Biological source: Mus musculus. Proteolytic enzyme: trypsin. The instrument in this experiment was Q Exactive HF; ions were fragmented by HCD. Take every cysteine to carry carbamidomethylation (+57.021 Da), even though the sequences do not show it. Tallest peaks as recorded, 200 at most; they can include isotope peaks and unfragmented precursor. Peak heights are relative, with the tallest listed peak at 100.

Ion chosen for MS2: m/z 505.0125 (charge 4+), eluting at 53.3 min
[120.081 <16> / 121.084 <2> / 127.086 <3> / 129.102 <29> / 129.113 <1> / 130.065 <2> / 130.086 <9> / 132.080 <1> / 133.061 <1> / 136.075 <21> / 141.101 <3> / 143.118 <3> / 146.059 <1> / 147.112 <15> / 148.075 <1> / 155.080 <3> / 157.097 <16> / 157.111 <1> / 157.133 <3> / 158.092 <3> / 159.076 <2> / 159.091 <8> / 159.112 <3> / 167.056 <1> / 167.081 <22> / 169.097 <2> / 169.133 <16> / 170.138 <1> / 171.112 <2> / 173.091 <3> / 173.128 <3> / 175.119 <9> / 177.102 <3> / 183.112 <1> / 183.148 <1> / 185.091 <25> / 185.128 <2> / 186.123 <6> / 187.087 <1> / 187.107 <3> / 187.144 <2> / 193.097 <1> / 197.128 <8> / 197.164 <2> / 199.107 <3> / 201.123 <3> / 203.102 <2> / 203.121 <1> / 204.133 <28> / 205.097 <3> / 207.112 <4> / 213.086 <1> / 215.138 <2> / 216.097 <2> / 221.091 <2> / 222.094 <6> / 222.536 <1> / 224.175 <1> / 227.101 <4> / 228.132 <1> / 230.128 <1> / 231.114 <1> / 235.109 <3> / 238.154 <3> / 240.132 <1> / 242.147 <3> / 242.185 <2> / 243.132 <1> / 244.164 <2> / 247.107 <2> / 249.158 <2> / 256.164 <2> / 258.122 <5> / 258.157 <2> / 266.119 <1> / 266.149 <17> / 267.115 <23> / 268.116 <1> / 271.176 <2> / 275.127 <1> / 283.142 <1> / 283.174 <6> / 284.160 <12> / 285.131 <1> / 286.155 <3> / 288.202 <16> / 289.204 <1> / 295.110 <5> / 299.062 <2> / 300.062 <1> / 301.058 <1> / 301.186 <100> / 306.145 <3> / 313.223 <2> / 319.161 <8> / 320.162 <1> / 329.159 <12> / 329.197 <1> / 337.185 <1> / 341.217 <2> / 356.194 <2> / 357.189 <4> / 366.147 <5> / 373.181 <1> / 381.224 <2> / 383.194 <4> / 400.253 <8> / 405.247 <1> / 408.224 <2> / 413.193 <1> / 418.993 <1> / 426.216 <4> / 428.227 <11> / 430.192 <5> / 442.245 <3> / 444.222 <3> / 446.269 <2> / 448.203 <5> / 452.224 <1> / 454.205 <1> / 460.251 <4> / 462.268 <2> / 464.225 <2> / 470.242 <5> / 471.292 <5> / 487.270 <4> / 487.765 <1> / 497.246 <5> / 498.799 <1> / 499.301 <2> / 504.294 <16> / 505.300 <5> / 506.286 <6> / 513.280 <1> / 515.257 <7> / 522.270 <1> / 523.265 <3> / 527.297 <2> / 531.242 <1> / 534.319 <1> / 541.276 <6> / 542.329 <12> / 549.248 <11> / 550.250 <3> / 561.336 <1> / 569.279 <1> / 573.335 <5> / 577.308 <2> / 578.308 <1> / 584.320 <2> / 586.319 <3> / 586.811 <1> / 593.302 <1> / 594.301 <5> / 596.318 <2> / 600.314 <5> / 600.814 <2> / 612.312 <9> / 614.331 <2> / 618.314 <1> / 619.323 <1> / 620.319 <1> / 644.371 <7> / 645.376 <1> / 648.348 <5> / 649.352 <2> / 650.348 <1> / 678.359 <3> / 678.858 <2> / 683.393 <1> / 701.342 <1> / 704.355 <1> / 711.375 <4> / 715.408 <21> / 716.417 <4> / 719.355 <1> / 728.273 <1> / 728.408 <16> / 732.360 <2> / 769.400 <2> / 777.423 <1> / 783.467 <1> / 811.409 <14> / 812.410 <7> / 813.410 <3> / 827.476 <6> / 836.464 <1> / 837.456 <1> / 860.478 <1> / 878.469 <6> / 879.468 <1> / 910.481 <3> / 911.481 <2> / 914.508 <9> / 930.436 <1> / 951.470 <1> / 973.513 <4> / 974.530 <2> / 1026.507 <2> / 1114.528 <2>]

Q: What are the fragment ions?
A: 129.102: y1-18, 204.133: y2, 136.075: imm Y, 120.081: imm F, 147.112: y1, 549.248: y5, 130.086: y1-17, 319.161: y3, 186.123: y2-18, 600.314: b10^2, 430.192: y4-18, 448.203: y4, 487.270: b8^2, 973.513: b8, 187.107: y2-17, 678.359: b12^2, 550.250: y5 isotope, 600.814: b10^2 isotope, 462.268: b4, 678.858: b12^2 isotope, 121.084: imm F isotope, 1026.507: y10-18, 242.185: b2, 275.127: y5^2, 836.464: b7, 266.119: y5-18^2, 531.242: y5-18, 719.355: y7, 320.162: y3 isotope, 405.247: b3, 701.342: y7-18, 224.175: b2-18, 930.436: y9-17, 561.336: b5

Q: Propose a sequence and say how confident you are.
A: {"KLYGVQFHPEVGLTEN(+0.98)GK": "99%"}

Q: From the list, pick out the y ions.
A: y1, y2, y3, y4, y5 and y7.